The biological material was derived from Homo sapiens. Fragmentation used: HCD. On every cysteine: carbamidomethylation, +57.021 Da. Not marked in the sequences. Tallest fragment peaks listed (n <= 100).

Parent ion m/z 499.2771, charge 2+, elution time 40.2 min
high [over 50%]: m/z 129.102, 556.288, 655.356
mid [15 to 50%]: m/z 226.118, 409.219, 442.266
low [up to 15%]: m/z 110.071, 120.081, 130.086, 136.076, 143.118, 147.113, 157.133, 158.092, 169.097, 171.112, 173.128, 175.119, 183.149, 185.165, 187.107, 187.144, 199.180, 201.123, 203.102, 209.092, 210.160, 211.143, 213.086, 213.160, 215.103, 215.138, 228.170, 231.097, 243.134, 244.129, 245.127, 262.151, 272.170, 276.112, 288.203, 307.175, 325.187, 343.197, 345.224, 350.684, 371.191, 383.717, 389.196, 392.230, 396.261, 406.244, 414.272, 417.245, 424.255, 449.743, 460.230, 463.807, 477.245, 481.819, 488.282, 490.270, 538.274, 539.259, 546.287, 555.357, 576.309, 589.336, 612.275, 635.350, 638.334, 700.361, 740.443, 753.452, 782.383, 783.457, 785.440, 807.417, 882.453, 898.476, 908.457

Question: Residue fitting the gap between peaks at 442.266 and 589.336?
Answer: The peaks are 147.070 apart, matching phenylalanine (F) with residue mass 147.068.

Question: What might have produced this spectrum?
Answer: VDKVFFSR (confidence 0.99)

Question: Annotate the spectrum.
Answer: 120.08 -> imm(F), 158.09 -> y(1)-NH3, 175.12 -> y(1), 187.11 -> a(2), 215.10 -> b(2), 228.17 -> int KV, 244.13 -> int DK, 245.13 -> y(2)-NH3, 262.15 -> y(2), 325.19 -> b(3)-H2O, 343.20 -> b(3), 383.72 -> y(6)-NH3^2, 392.23 -> y(6)^2, 409.22 -> y(3), 414.27 -> a(4), 424.26 -> b(4)-H2O, 442.27 -> b(4), 449.74 -> y(7)^2, 490.27 -> p-H2O^2, 538.27 -> y(4)-H2O, 539.26 -> y(4)-NH3, 556.29 -> y(4), 589.34 -> b(5), 638.33 -> y(5)-NH3, 655.36 -> y(5), 783.46 -> y(6), 898.48 -> y(7)

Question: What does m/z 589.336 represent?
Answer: The annotation at m/z 589.336 is b(5), which stands for the first 5 residues (VDKVF), charge 1+.